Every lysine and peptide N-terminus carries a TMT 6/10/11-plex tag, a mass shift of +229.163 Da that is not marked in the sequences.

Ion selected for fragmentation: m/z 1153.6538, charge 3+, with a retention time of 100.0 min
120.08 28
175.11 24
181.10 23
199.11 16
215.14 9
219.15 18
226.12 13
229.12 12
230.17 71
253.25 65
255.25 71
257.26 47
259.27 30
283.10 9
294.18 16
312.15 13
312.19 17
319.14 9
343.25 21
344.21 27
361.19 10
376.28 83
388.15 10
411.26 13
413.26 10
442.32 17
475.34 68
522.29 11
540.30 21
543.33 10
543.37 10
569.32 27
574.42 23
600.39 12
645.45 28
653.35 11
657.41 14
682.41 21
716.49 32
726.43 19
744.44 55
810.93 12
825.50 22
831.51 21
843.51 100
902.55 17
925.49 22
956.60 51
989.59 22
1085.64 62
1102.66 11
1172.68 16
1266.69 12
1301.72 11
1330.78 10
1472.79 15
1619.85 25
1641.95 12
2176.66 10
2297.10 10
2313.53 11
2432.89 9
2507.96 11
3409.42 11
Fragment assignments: y1 (376.28) | y2 (475.34) | y3 (574.42) | y4 (645.45) | y5 (716.49) | y6 (831.51) | y7 (902.55) | y8 (989.59) | y9 (1102.66) | y11 (1330.78) | y14 (1641.95) | b1 (343.25) | b2 (442.32) | b3 (543.37) | b4 (600.39) | b5 (657.41) | b6 (744.44) | b7 (843.51) | b8 (956.60) | b9 (1085.64) | b10 (1172.68) | b11 (1301.72) | b13 (1472.79) | b14 (1619.85) | y9-NH3^2+ (543.33) | b6-H2O (726.43) | b7-H2O (825.50) | int(PT-H2O) (181.10) | int(PT) (199.11) | int(TI) (215.14) | int(VE) (229.12) | int(PTI-H2O) (294.18) | int(PTI) (312.19) | int(GNF) (319.14) | int(NFV) (361.19) | int(SEGN) (388.15) | int(VPTI) (411.26) | int(PTIVE) (540.30) | immonium F (120.08) | cleaved tag (230.17)
Likeliest peptide: IVTGGSVLESEGNFVVPTIVEISADAAVVK, high
Theoretical neutral mass: 3457.9325 Da; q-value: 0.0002; Observed mass: 3457.940 Da

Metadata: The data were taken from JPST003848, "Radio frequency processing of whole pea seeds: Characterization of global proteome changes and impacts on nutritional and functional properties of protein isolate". Source organism: Lathyrus oleraceus subsp. oleraceus. Sample details: material: seed protein isolate. Proteins were cut into peptides with trypsin. Run on Q Exactive.